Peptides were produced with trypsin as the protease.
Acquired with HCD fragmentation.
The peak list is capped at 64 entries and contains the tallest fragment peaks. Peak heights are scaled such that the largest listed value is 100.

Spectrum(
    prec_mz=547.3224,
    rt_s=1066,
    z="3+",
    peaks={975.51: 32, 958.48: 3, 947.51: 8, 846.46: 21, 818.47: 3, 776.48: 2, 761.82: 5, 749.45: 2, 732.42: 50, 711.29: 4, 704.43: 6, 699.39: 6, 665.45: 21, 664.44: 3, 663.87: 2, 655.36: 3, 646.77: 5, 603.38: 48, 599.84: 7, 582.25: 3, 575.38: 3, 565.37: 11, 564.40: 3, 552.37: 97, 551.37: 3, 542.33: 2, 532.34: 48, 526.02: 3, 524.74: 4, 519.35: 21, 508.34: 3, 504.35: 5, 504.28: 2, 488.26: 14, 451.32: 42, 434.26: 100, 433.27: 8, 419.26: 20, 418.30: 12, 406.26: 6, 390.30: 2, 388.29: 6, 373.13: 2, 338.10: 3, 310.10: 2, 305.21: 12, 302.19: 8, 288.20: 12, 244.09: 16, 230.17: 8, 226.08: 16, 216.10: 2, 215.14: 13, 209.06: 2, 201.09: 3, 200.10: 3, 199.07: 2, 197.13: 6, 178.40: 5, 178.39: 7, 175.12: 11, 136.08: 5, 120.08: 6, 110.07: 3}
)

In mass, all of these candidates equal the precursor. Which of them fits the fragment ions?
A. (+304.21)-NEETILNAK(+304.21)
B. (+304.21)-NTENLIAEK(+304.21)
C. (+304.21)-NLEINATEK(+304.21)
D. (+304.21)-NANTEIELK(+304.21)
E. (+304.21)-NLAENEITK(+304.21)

Select E ((+304.21)-NLAENEITK(+304.21)).

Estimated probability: 99%
Peak annotations:
451.32 → y1
552.37 → y2
665.45 → y3
419.26 → b1
532.34 → b2
603.38 → b3
732.42 → b4
846.46 → b5
975.51 → b6
776.48 → y4-H2O
958.48 → b6-NH3
504.35 → a2
575.38 → a3
704.43 → a4
818.47 → a5
947.51 → a6
197.13 → int. IT-H2O
201.09 → int. AE
215.14 → int. IT
216.10 → int. EN-CO
226.08 → int. EN-H2O
244.09 → int. EN
373.13 → int. ENE
305.21 → cleaved tag